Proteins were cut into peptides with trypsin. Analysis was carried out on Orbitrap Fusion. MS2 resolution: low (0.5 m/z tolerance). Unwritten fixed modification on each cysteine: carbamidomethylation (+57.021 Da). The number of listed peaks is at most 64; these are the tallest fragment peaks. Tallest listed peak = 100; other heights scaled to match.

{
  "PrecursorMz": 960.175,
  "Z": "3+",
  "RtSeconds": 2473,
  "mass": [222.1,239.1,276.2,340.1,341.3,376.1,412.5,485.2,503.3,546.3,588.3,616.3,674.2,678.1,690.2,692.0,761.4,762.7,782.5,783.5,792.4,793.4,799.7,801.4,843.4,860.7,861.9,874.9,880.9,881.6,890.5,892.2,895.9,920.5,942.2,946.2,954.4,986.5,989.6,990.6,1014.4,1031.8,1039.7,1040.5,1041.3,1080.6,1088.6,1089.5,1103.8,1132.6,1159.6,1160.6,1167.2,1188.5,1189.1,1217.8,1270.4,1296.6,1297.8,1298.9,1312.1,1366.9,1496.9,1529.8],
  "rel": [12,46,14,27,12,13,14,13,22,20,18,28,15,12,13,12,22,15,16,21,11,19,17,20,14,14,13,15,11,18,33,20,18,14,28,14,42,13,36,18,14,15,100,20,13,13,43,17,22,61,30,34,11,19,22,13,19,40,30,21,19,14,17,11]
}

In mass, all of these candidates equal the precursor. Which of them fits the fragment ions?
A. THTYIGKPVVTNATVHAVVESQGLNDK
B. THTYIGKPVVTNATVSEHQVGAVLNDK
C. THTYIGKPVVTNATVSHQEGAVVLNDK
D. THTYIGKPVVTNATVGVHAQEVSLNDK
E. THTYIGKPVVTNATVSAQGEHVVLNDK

A, which is THTYIGKPVVTNATVHAVVESQGLNDK. In terms of matched b and y ions, the counts are 28 for A, 21 for B, 20 for C, 19 for D and 21 for E.

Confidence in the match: confident
Peaks accounted for: 1039.7: y20^2; 1132.6: y22^2; 239.1: b2; 1088.6: y10; 954.4: parent-18^3; 1296.6: y12; 989.6: y9; 890.5: y8; 1159.6: y11; 1297.8: y12+i; 616.3: b5; 340.1: b3; 1103.8: y21^2; 1189.1: y23^2; 761.4: y7; 503.3: b4; 892.2: y17^2; 801.4: b7; 546.3: y5; 1270.4: y24^2; 895.9: b17^2; 990.6: y9+i; 1089.5: y10+i; 1496.9: y14; 1366.9: b26^2; 860.7: b16^2; 376.1: y3; 485.2: b4-18; 692.0: b13^2; 880.9: y25^3; 1167.2: b22^2